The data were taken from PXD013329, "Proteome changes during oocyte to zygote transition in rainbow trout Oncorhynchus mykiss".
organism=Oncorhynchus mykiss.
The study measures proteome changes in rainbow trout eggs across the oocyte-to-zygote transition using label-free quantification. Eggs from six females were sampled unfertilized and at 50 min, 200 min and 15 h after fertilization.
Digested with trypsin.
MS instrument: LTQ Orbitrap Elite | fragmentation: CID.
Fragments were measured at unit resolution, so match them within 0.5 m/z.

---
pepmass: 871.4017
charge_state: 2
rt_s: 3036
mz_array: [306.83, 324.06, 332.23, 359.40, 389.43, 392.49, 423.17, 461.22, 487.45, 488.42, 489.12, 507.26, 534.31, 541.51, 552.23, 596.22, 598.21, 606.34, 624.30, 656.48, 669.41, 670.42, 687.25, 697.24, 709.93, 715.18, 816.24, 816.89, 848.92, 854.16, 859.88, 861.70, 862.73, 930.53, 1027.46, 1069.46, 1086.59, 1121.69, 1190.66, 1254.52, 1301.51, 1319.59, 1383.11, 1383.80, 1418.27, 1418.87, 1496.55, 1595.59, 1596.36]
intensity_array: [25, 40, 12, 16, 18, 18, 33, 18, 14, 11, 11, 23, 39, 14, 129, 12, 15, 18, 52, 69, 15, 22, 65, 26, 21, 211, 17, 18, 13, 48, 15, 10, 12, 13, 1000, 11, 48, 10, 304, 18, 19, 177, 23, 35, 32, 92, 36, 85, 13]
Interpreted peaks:
656.48  y6+
1027.46  y9+
1190.66  y10+
1319.59  y11+
1418.87  y12+
709.93  y12++
324.06  b2+
423.17  b3+
552.23  b4+
715.18  b5+
1086.59  b8+
1496.55  b12+
1595.59  b13+
534.31  b4-H2O+
697.24  b5-H2O+
687.25  a5+
Suggested sequence: YC[+57.0215]VEYPNC[+57.0215]PAELVK - confident, 99%
Chemical formula: C77H116N18O24S2
Cleavages seen: 7 of 13
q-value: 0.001
Neutral mass: 1740.789 Da
Order not shown by the fragments: Y1-C2, P6-C8, P9-L12